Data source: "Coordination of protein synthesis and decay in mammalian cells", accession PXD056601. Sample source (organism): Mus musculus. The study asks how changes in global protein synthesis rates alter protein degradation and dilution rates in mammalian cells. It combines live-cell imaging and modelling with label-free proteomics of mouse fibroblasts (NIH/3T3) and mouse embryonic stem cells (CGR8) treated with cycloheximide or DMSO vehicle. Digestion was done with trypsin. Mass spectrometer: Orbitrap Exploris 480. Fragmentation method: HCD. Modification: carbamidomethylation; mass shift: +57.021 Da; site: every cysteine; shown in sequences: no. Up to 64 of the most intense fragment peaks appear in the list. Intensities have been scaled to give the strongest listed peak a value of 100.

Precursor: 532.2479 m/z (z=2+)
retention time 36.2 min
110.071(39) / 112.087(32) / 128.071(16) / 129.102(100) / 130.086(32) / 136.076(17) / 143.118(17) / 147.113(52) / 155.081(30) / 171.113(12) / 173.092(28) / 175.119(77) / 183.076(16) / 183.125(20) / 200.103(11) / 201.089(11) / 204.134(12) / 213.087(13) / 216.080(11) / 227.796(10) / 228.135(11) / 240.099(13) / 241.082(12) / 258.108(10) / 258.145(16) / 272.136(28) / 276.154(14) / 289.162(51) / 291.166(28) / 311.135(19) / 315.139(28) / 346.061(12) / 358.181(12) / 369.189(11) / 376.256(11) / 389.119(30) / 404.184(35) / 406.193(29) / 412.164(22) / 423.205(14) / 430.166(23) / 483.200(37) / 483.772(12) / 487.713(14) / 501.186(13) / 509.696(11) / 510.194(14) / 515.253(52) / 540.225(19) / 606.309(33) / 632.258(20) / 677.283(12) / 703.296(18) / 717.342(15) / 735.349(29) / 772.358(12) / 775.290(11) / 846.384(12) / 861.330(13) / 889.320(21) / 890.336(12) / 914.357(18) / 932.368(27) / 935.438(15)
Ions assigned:
* 147.113 = y1
* 204.134 = y2
* 291.166 = y3
* 406.193 = y4
* 606.309 = y6
* 735.349 = y7
* 201.089 = b2
* 129.102 = y1-H2O
* 130.086 = y1-NH3
* 717.342 = y7-H2O
* 846.384 = y8-NH3
* 423.205 = y8-H2O++
* 183.076 = b2-H2O
* 311.135 = b3-H2O
* 173.092 = a2
Proposed sequence: EAQESLDSGK
Estimated confidence: 99%
Precursor error: -1.6 ppm | Explained intensity: 30% | Bonds covered: 7 of 9 | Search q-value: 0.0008 | From protein: Tetratricopeptide repeat protein 12 (Ttc12, Q8BW49) | Taxon: Mus musculus | Neutral mass: 1062.481 Da | Order taken from the database: E1-A2, S5-L6